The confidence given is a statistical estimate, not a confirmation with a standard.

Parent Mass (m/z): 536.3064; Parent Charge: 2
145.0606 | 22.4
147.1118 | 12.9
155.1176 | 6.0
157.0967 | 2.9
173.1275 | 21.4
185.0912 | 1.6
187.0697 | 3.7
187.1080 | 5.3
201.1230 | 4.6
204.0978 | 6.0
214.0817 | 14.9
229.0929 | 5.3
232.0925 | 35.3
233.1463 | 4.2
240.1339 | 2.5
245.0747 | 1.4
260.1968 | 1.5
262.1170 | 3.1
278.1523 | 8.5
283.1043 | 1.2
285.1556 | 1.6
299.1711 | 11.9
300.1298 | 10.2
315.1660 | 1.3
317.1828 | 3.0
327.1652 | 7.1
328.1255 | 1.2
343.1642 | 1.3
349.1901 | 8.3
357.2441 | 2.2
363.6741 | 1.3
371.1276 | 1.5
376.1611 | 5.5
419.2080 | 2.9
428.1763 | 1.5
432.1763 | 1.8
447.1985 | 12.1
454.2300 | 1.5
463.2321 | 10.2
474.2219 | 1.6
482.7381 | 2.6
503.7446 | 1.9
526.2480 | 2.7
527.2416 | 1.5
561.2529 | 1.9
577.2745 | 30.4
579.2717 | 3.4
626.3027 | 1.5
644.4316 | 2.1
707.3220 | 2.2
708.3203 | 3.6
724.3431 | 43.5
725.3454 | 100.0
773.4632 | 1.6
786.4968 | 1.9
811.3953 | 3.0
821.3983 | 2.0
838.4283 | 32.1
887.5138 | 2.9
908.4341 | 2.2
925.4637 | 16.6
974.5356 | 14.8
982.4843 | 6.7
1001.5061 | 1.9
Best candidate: PSNEVVSVLK
Confidence: good, 90%
Mods: none | Calculated mass: 1070.5972 Da | Error: +1.0 ppm | Matched intensity: 8% | Cleavage: one end was not made by the enzyme | Order not fixed by the main ion series: S7-V8
Fragment ions:
145.0606 | 22.4 none
147.1118 | 12.9 y1+
155.1176 | 6.0 none
157.0967 | 2.9 a2+
173.1275 | 21.4 none
185.0912 | 1.6 b2+
187.0697 | 3.7 none
187.1080 | 5.3 none
201.1230 | 4.6 none
204.0978 | 6.0 none
214.0817 | 14.9 none
229.0929 | 5.3 none
232.0925 | 35.3 none
233.1463 | 4.2 none
240.1339 | 2.5 none
245.0747 | 1.4 none
260.1968 | 1.5 y2+
262.1170 | 3.1 none
278.1523 | 8.5 none
283.1043 | 1.2 none
285.1556 | 1.6 none
299.1711 | 11.9 none
300.1298 | 10.2 none
315.1660 | 1.3 none
317.1828 | 3.0 none
327.1652 | 7.1 none
328.1255 | 1.2 none
343.1642 | 1.3 none
349.1901 | 8.3 none
357.2441 | 2.2 none
363.6741 | 1.3 none
371.1276 | 1.5 none
376.1611 | 5.5 none
419.2080 | 2.9 none
428.1763 | 1.5 b4+
432.1763 | 1.8 none
447.1985 | 12.1 none
454.2300 | 1.5 none
463.2321 | 10.2 none
474.2219 | 1.6 none
482.7381 | 2.6 none
503.7446 | 1.9 none
526.2480 | 2.7 none
527.2416 | 1.5 b5+
561.2529 | 1.9 none
577.2745 | 30.4 none
579.2717 | 3.4 none
626.3027 | 1.5 b6+
644.4316 | 2.1 y6+
707.3220 | 2.2 none
708.3203 | 3.6 none
724.3431 | 43.5 none
725.3454 | 100.0 none
773.4632 | 1.6 y7+
786.4968 | 1.9 none
811.3953 | 3.0 none
821.3983 | 2.0 none
838.4283 | 32.1 none
887.5138 | 2.9 y8+
908.4341 | 2.2 none
925.4637 | 16.6 none
974.5356 | 14.8 y9+
982.4843 | 6.7 none
1001.5061 | 1.9 none

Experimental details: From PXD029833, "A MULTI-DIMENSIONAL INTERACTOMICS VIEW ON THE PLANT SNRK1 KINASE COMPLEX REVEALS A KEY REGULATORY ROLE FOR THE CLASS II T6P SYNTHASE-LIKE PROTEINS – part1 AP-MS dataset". Source organism: Arabidopsis thaliana. Proteolysis was carried out with trypsin.